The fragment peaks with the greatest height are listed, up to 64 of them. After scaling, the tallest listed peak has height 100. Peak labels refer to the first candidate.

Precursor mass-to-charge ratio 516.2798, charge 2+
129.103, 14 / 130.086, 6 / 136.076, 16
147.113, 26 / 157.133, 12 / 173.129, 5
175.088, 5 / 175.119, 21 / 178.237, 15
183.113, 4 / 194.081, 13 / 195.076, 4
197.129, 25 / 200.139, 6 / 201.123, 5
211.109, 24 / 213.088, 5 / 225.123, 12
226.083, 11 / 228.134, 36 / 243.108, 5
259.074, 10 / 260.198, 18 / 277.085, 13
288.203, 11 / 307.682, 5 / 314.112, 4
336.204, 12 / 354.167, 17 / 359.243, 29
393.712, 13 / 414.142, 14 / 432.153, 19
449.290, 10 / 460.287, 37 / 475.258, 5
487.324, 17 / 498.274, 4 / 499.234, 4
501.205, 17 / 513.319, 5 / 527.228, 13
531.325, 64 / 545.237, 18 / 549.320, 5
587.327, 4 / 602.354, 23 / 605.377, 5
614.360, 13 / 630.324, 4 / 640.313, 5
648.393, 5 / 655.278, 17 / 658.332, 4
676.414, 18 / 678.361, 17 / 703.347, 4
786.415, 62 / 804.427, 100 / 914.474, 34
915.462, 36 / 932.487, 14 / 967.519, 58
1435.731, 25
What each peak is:
147.113: y1
260.198: y2
487.324: y4
602.354: y5
804.427: y6
932.487: y7
228.134: b2
545.237: b4
129.103: y1-H2O
130.086: y1-NH3
786.415: y6-H2O
393.712: y6-H2O^2
914.474: y7-H2O
915.462: y7-NH3
211.109: b2-NH3
527.228: b4-H2O
200.139: a2
432.153: internal-W(+15.99)DN
Best match: VQW(+15.99)DNILK (0.90)
Formula: C47H74N12O14 | Theoretical neutral mass: 1030.5447 Da | Error: +0.3 ppm | Intensity explained: 44% | Bond coverage: 6 of 7 | Protein: Ice-structuring glycoprotein-like isoform X1 (LOC113507722, A0A7E5WZZ1)

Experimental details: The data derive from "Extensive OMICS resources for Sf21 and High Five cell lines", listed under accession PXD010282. Species listed for the study: Spodoptera frugiperda and Trichoplusia ni. Sample details: strain: High Five; material: cells; extract: tryptic peptides, high pH reversed-phase prefractionated; method: MaxQuant Andromeda peak list, HCD FTMS. The peptides come from proteins digested with trypsin. Processing: isotope clusters collapsed and converted to charge 1; other peaks left as measured.